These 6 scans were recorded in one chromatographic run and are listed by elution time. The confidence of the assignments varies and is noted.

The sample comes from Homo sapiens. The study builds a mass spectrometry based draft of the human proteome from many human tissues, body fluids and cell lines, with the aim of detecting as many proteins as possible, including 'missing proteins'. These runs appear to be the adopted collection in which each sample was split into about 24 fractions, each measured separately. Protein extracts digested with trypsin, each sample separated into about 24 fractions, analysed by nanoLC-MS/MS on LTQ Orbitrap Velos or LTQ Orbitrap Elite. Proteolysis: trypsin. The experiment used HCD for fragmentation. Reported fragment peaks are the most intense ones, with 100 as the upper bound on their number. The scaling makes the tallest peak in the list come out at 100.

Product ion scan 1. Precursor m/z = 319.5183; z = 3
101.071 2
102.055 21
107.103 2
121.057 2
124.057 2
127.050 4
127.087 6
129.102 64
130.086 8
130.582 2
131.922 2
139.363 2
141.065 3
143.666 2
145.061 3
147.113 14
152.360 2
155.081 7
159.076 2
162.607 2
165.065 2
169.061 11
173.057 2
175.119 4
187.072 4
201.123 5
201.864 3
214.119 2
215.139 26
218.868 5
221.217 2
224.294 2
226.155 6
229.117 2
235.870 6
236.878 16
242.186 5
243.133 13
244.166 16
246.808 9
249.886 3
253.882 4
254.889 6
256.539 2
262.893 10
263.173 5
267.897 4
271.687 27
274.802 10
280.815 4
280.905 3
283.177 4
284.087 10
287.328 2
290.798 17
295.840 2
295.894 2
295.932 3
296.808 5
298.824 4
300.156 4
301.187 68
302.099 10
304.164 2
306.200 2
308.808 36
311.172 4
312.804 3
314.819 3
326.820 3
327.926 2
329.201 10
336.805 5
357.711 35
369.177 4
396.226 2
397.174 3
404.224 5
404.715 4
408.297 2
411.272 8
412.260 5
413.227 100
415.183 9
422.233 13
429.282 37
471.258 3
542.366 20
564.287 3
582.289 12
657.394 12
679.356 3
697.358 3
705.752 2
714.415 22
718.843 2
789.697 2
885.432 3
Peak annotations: 147.113 = y1 | 244.166 = y2 | 301.187 = y3 | 429.282 = y4 | 542.366 = y5 | 271.687 = y5++ | 657.394 = y6 | 329.201 = y6++ | 714.415 = y7 | 357.711 = y7++ | 422.233 = y8++ | 243.133 = b2 | 300.156 = b3 | 415.183 = b4 | 129.102 = y1-H2O | 130.086 = y1-NH3 | 226.155 = y2-H2O | 283.177 = y3-H2O | 411.272 = y4-H2O | 412.260 = y4-NH3 | 263.173 = y5-NH3++ | 413.227 = y8-H2O++ | 397.174 = b4-H2O | 215.139 = a2 | 127.087 = GP-CO internal | 145.061 = GD-CO internal | 155.081 = GP internal | 159.076 = EG-CO internal | 169.061 = EG-H2O internal | 173.057 = GD internal | 187.072 = EG internal | 201.123 = DL-CO internal | 229.117 = DL internal | 242.186 = LK internal | 284.087 = EGD-H2O internal | 302.099 = EGD internal | 102.055 = imm. E
Shortlist:
  IEGDLKGPK (confidence 0.50)
  LEGDLKGPK (confidence 0.50)

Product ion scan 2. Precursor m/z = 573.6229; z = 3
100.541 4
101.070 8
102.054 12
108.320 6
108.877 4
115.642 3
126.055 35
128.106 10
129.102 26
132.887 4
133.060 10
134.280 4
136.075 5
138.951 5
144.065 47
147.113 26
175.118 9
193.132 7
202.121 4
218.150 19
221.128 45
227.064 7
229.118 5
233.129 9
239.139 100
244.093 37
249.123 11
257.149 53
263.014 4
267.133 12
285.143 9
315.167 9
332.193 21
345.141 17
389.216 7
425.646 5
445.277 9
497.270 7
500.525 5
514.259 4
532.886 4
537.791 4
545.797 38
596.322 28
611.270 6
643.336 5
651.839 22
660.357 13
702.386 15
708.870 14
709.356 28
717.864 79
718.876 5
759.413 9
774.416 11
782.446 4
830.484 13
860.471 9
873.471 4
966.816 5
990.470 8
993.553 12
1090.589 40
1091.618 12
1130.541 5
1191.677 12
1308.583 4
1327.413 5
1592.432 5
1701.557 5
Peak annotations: 147.113 = y1 | 218.150 = y2 | 332.193 = y3 | 445.277 = y4 | 497.270 = y8++ | 1090.589 = y9 | 545.797 = y9++ | 596.322 = y10++ | 660.357 = y11++ | 717.864 = y12++ | 285.143 = b2 | 129.102 = y1-H2O | 315.167 = y3-NH3 | 651.839 = y11-NH3++ | 709.356 = y12-NH3++ | 267.133 = b2-H2O | 611.270 = b5-H2O | 144.065 = a1 | 257.149 = a2 | 229.118 = ID internal | 244.093 = DQ internal | 345.141 = DQT internal | 389.216 = PYK internal | 101.070 = imm. Q | 102.054 = imm. E | 136.075 = imm. Y
Shortlist:
  (+42.01)-EIDQTPYKQEINAK (confidence 0.99)
Molecular formula: C75H119N19O27; Source protein: Aldehyde oxidase (AOX1, Q06278)

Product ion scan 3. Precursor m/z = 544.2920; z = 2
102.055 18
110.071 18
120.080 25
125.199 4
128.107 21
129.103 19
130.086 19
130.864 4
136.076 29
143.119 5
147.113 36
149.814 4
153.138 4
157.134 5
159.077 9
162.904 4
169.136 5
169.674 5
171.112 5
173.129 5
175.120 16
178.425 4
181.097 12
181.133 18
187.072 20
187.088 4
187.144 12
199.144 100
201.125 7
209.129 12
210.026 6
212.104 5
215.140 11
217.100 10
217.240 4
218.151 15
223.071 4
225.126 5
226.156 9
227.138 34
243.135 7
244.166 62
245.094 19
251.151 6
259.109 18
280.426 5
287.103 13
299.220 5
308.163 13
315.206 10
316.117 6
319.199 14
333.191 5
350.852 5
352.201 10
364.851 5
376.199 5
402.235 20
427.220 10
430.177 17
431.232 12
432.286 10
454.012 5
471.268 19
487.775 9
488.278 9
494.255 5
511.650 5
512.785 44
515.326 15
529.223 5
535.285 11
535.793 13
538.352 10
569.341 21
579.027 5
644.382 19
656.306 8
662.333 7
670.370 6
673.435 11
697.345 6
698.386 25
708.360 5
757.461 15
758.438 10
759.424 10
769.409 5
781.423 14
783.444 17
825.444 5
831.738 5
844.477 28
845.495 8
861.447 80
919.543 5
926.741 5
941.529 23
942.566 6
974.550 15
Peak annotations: 147.113 = y1 | 218.151 = y2 | 319.199 = y3 | 432.286 = y4 | 569.341 = y5 | 698.386 = y6 | 861.447 = y7 | 431.232 = y7++ | 974.550 = y8 | 487.775 = y8++ | 227.138 = b2 | 656.306 = b5 | 129.103 = y1-H2O | 130.086 = y1-NH3 | 201.125 = y2-NH3 | 209.129 = b2-H2O | 376.199 = b6-H2O++ | 199.144 = a2 | 535.285 = precursor-H2O++ | 352.201 = HLT internal | 430.177 = YEH internal | 102.055 = imm. E | 110.071 = imm. H | 136.076 = imm. Y | 488.278 = y8++ isotope
Shortlist:
  (+42.01)-ALYEHLTAK (confidence 0.99)
Molecular formula: C50H78N12O15; Source protein: Leucine-rich PPR motif-containing protein, mitochondrial (LRPPRC, P42704)

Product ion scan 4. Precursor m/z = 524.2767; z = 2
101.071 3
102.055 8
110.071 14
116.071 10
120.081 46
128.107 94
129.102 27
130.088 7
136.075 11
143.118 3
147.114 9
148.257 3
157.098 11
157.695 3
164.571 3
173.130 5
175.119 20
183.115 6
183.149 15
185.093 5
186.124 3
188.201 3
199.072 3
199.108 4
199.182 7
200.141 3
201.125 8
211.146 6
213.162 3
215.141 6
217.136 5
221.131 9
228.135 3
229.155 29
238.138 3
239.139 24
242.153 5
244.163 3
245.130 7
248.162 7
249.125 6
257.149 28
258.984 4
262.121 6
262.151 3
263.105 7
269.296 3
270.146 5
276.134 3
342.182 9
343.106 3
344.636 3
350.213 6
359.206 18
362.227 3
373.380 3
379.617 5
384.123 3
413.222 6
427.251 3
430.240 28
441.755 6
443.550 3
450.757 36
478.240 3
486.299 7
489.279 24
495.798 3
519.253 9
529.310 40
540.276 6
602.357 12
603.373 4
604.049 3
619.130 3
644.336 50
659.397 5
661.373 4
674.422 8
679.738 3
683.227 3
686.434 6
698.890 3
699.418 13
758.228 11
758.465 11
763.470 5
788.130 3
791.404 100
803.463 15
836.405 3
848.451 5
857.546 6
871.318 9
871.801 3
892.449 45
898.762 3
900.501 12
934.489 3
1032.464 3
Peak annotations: 175.119 = y1 | 262.151 = y2 | 359.206 = y3 | 430.240 = y4 | 529.310 = y5 | 644.336 = y6 | 791.404 = y7 | 892.449 = y8 | 257.149 = b2 | 239.139 = b2-H2O | 128.107 = a1 | 229.155 = a2 | 157.098 = PS-CO internal | 185.093 = PS internal | 221.131 = TF-CO internal | 249.125 = TF internal | 263.105 = FD internal | 120.081 = imm. F
Shortlist:
  (+42.01)-ITFDVAPSR (confidence 0.99)
Molecular formula: C47H74N12O15

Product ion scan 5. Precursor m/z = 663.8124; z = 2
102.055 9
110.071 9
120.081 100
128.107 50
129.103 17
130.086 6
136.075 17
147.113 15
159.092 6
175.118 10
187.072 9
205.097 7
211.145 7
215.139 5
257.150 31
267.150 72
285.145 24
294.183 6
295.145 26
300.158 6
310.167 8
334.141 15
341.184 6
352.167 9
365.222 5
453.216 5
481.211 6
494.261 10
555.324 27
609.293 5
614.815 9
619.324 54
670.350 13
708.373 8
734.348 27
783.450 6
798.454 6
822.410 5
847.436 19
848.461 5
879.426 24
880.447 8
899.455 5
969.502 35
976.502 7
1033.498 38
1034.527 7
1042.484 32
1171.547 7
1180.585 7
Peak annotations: 147.113 = y1 | 294.183 = y2 | 365.222 = y3 | 494.261 = y4 | 609.293 = y5 | 708.373 = y6 | 822.410 = y7 | 879.426 = y8 | 1042.484 = y9 | 1171.547 = y10 | 285.145 = b2 | 129.103 = y1-H2O | 130.086 = y1-NH3 | 128.107 = a1 | 257.150 = a2 | 102.055 = imm. E | 120.081 = imm. F | 136.075 = imm. Y
Shortlist:
  (+42.01)-LEYGNVDEAFK (confidence 0.99)
Molecular formula: C60H87N13O21; Source protein: Aldehyde oxidase (AOX1, Q06278)

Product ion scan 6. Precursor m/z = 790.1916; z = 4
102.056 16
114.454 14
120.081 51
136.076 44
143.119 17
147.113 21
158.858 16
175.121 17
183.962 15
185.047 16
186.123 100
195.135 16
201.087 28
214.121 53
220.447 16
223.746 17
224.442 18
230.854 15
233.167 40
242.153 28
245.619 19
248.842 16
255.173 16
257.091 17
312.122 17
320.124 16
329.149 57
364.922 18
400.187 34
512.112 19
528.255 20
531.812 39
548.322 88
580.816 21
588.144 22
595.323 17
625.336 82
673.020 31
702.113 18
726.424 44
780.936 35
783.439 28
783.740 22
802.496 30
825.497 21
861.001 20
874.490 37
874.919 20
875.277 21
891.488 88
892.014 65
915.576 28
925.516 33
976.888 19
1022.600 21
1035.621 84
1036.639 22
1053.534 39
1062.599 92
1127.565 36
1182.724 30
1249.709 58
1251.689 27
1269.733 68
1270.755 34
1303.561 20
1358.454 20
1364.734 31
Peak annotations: 147.113 = y1 | 726.424 = y6 | 825.497 = y7 | 1035.621 = y9 | 1269.733 = y11 | 891.488 = y16++ | 242.153 = b2 | 1062.599 = b10 | 531.812 = b10++ | 186.123 = y3-H2O++ | 1251.689 = y11-H2O | 245.619 = b4-H2O++ | 874.490 = b8-H2O | 400.187 = PSTN internal | 102.056 = imm. E | 120.081 = imm. F
Shortlist:
  QLHEAIVTLGLAEPSTNISFPLVTVHLEK via the M+1 peak (confidence 0.90)
Molecular formula: C144H234N36O43; Source protein: Leucine-rich PPR motif-containing protein, mitochondrial (LRPPRC, P42704)